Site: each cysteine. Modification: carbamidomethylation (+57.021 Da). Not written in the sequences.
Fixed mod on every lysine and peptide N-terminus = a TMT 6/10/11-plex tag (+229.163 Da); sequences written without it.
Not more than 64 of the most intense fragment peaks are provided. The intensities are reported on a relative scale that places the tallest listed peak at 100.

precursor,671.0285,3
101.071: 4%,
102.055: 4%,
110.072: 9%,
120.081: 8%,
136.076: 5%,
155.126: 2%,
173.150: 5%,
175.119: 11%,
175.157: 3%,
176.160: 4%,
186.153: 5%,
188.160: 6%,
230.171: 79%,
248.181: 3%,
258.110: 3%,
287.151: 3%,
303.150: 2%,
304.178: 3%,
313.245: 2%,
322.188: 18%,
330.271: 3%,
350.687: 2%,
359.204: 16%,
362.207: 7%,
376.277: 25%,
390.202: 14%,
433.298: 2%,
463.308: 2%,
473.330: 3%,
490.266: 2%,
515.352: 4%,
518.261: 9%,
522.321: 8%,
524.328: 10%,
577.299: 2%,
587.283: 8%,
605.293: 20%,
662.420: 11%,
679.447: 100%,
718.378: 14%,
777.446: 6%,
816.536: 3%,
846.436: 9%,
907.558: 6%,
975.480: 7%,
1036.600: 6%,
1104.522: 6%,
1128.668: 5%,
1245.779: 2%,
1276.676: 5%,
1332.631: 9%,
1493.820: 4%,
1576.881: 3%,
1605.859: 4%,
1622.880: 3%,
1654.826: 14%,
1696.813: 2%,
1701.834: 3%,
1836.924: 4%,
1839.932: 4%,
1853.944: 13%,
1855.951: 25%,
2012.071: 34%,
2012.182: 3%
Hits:
#1 CQSLQEELDFRK, probability 0.99
Modified residues: only the fixed ones
Molecular formula: C81[13C]8H145N21[15N]2O27S
Monoisotopic mass: 2010.0610 Da
Error: +1.3 ppm
Matched intensity: 61%
Backbone bonds with an ion: 9 of 11
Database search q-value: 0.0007
Source protein: Lamin-B2 (LMNB2, Q03252)
Protein positions: 212-223
Organism: Homo sapiens
Precursor neutral mass: 2010.064 Da
Residues the ladder does not order: L8-D9, F10-R11
Assignments:
101.071,imm Q
102.055,imm E
120.081,imm F
230.171,cleaved tag
258.110,int. QE
304.178,int. FR
362.207,a1
376.277,y1
390.202,b1
490.266,a2
515.352,y2-17
518.261,b2
577.299,a3
587.283,b3-18
605.293,b3
662.420,y3-17
679.447,y3
718.378,b4
777.446,y4-17
846.436,b5
907.558,y5
975.480,b6
1036.600,y6
1104.522,b7
1276.676,y8-17
1332.631,b9
1493.820,y10

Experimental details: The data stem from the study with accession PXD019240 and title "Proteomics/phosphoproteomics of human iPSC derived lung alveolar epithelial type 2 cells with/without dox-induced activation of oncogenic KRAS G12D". Sample source (organism): Homo sapiens. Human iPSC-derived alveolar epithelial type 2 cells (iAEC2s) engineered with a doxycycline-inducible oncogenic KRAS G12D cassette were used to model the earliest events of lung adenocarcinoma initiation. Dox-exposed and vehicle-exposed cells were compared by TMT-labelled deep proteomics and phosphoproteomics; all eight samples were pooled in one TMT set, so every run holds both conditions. Conditions of this sample: strain: iPSC line with NKX2-1 GFP and SFTPC tdTomato reporters; material: iPSC-derived alveolar epithelial type 2 cells; genotype: doxycycline-inducible KRAS G12D in AAVS1; extract: whole proteome; tmt mix: doxycycline vs vehicle. The sample was digested using trypsin. The instrument used was Q Exactive HF-X. Processing: isotope clusters collapsed and converted to charge 1; other peaks left as measured.